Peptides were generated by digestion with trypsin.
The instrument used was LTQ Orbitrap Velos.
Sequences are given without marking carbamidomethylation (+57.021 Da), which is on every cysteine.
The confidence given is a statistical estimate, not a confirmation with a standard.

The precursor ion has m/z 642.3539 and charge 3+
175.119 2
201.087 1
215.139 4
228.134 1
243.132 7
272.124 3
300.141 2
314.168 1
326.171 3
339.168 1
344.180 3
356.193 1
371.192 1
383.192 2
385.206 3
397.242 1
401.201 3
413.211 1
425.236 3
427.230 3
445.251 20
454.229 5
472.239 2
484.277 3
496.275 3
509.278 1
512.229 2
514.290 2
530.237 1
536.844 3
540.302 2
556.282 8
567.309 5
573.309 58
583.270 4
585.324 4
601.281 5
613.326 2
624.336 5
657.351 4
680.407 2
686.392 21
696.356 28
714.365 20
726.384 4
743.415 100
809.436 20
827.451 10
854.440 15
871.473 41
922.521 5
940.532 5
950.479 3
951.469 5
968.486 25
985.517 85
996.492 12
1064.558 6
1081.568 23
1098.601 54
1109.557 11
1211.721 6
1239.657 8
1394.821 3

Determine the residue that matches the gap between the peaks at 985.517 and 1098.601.
They sit 113.084 apart, and that matches leucine or isoleucine (L/I) (residue mass 113.084).

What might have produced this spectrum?
#1 IETVAEAILNQGIQGNVR (prob. 98%)

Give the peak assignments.
y1 175.119
y4 445.251
y5 573.309
y6 686.392
y7 743.415
y8 871.473
y9 985.517
y10 1098.601
b2 243.132
b3 344.180
b5 514.290
b7 714.365
b8 827.451
b9 940.532
b12 1239.657
y5-NH3 556.282
y7-NH3 726.384
y8-NH3 854.440
y9-NH3 968.486
y10-NH3 1081.568
b3-H2O 326.171
b4-H2O 425.236
b5-H2O 496.275
b7-H2O 696.356
b8-H2O 809.436
b9-H2O 922.521
a2 215.139
internal AE 201.087
internal LN 228.134
internal AEA 272.124
internal EAI 314.168
internal LNQ 356.193
internal VAEA 371.192
internal AEAI 385.206
internal ETVA 401.201
internal LNQG 413.211
internal QGIQ 427.230

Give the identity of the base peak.
The signal at m/z 743.415 is annotated y7: the last 7 residues (GIQGNVR), charge 1+.

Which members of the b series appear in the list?
b2, b3, b5, b7, b8, b9 and b12.

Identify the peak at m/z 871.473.
It is y8 at m/z 871.473: the last 8 residues (QGIQGNVR), charge 1+.

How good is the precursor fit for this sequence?
That is an error of +1.1 ppm, since the calculated m/z is 642.3532.